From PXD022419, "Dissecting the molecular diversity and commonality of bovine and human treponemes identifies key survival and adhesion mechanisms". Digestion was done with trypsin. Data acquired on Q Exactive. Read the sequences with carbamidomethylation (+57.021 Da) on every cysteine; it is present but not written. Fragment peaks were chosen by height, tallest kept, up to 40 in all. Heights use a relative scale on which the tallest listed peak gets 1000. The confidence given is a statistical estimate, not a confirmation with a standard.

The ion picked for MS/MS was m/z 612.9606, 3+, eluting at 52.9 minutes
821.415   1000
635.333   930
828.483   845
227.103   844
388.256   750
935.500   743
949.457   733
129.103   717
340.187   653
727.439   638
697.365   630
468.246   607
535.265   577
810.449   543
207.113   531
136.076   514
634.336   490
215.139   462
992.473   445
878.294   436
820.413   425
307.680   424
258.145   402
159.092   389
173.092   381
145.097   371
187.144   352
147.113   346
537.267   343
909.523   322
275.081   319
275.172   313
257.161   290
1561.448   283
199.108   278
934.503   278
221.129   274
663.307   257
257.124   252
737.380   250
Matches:
- ATMCNCGTLTIPELQK (0.90)
Monoisotopic mass: 1835.8580 Da | Matched intensity: 37% | Cleavages seen: 7 of 15 | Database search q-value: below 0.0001 | Order not fixed by the main ion series: A1-T2, M3-L9, P12-E13
Peak annotations: 828.483: y7+, 388.256: y3+, 129.103: y1-H2O+, 340.187: internal-IPE, 727.439: y6+, 468.246: internal-PELQ, 878.294: b8-H2O+, 307.680: y5++, 258.145: y2-NH3+, 173.092: b2+, 145.097: a2+, 147.113: y1+, 275.172: y2+, 257.161: y2-H2O+